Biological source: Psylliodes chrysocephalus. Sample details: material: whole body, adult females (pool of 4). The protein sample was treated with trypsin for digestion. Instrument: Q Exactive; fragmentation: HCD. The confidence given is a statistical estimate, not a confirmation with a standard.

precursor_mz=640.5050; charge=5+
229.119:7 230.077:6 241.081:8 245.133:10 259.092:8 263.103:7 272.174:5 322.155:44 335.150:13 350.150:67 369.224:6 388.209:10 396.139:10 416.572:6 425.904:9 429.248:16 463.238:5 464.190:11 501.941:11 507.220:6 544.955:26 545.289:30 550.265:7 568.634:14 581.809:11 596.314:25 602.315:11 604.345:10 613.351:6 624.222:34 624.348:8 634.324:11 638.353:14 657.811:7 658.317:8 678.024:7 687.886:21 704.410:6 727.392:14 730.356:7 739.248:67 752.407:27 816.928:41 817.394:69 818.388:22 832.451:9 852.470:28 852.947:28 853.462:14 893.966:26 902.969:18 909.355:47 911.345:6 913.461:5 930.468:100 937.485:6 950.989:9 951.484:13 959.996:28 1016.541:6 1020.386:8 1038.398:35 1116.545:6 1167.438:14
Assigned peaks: 229.119 -> int. VE | 241.081 -> int. EE-H2O | 259.092 -> int. EE | 335.150 -> y2 | 388.209 -> b10+++ | 425.904 -> b11+++ | 464.190 -> y3 | 501.941 -> b13+++ | 544.955 -> b14+++ | 545.289 -> b14+++ iso1 | 568.634 -> b15+++ | 581.809 -> b10++ | 602.315 -> b16+++ | 624.222 -> y4 | 638.353 -> b11++ | 678.024 -> b18+++ | 687.886 -> b12++ | 739.248 -> y5 | 752.407 -> b13++ | 816.928 -> b14++ | 893.966 -> b16-H2O++ | 902.969 -> b16++ | 909.355 -> y7 | 950.989 -> b17-H2O++ | 951.484 -> b17-NH3++ | 959.996 -> b17++ | 1016.541 -> b18++ | 1020.386 -> y8-H2O | 1038.398 -> y8 | 1167.438 -> y9
Top hit: KQFVHIASHNIVEEATNLEEGLDC[+57.0215]EC[+57.0215]R (0.99)
Precursor error: +0.5 ppm | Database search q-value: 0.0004 | Protein match: Apolipophorin (PSYICH_LOCUS3168, A0A9P0CET2) | Observed mass: 3197.489 Da